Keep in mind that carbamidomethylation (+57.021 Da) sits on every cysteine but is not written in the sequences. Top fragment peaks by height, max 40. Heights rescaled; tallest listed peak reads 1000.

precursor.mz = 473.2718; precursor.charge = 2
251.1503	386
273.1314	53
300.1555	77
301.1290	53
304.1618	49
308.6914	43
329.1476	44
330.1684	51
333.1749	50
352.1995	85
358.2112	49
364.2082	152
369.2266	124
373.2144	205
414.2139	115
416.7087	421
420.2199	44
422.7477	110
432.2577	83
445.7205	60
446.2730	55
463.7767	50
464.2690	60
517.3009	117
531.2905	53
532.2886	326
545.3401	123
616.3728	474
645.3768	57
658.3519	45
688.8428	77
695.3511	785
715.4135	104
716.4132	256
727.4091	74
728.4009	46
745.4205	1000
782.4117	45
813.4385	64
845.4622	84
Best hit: TVEALKER [0.99]
Chemical formula: C40H72N12O14
Mass error: -0.1 ppm
Intensity explained: 41%
Backbone bonds with an ion: 6 of 7
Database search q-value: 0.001
Protein's organism: Myxococcus xanthus
Observed mass: 944.529 Da
Termini: one end was not made by the enzyme
Explained peaks:
300.1555 int(VEA)
304.1618 y2
308.6914 y5(2+)
330.1684 b3
364.2082 y6-H2O(2+)
373.2144 y6(2+)
422.7477 y7(2+)
432.2577 y3
464.2690 p-H2O(2+)
545.3401 y4
616.3728 y5
727.4091 y6-H2O
728.4009 y6-NH3
745.4205 y6

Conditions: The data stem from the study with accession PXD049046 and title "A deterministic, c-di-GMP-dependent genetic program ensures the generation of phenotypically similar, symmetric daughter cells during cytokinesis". Origin (species): Myxococcus xanthus. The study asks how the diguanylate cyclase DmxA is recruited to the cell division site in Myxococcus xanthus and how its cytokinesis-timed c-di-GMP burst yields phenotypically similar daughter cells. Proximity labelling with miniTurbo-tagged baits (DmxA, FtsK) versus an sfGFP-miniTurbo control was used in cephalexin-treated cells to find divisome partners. Experimental condition: material: cells; treatment: biotin 100 µM and cephalexin 35 µg/ml; time: 4 h; medium: 1% CTT liquid medium; extract: streptavidin enrichment of biotinylated proteins, on-bead tryptic digest. Proteolytic enzyme: trypsin. Fragmentation was carried out by HCD, with Orbitrap Exploris 480 as the instrument.